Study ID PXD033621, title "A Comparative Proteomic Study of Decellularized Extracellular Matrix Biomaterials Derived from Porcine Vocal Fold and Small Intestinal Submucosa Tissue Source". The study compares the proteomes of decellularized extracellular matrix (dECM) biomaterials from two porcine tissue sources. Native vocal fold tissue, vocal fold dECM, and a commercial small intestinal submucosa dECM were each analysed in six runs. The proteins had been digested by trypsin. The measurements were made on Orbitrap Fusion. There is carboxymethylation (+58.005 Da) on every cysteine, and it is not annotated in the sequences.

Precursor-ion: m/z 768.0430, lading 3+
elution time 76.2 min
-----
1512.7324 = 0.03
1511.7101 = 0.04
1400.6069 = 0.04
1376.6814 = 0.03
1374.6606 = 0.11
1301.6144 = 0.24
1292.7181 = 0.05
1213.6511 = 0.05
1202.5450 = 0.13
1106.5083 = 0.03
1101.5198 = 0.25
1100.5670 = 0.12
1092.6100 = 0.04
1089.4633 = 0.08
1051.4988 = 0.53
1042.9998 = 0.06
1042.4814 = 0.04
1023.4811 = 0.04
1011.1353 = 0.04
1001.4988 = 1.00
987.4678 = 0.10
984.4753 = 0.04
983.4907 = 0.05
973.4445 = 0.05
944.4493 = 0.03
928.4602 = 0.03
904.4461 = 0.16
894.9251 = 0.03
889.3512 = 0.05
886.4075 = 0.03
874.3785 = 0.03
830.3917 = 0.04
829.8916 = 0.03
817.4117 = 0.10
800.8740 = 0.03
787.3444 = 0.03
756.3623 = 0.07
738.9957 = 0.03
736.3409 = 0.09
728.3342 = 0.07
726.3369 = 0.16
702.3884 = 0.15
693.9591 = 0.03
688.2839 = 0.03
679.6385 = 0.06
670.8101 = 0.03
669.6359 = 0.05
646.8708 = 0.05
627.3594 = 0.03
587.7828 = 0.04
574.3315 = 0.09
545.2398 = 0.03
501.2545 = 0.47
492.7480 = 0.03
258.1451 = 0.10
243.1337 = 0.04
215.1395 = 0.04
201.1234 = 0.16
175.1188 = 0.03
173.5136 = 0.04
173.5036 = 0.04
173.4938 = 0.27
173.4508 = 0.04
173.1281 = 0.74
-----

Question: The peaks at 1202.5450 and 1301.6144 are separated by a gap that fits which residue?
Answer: Measured gap 99.0694 versus residue mass 99.0684: a match to valine (V).

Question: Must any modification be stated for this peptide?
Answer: No, nothing to report.

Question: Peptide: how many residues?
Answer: Residues: 21.

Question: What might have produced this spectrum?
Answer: SIGASVEFHCIVPSDQGTQLR, probability 99%

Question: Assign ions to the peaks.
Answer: 173.1281 (a2+), 175.1188 (y1+), 201.1234 (b2+), 258.1451 (b3+), 492.7480 (y9-NH3++), 501.2545 (y9++), 545.2398 (b10++), 574.3315 (y5+), 702.3884 (y6+), 756.3623 (y13++), 800.8740 (b15++), 817.4117 (y7+), 829.8916 (y14++), 830.3917 (y14++ isotope), 904.4461 (y8+), 928.4602 (b9+), 983.4907 (y9-H2O+), 984.4753 (y9-NH3+), 987.4678 (y17++), 1001.4988 (y9+), 1042.4814 (y19-H2O++), 1042.9998 (y19-NH3++), 1051.4988 (y19++), 1089.4633 (b10+), 1100.5670 (y10+), 1202.5450 (b11+), 1213.6511 (y11+), 1301.6144 (b12+), 1374.6606 (y12+), 1511.7101 (y13+)

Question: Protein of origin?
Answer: Basement membrane-specific heparan sulfate proteoglycan core protein (A0A481BCW8), residues 3424 to 3444 (shared; other genes: 12).

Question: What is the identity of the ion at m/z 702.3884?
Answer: Identity of m/z 702.3884: y6+ - the last 6 residues (QGTQLR), charge 1+.

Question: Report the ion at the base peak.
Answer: The ion observed at m/z 1001.4988 is y9+. It represents the last 9 residues (PSDQGTQLR), charge 1+.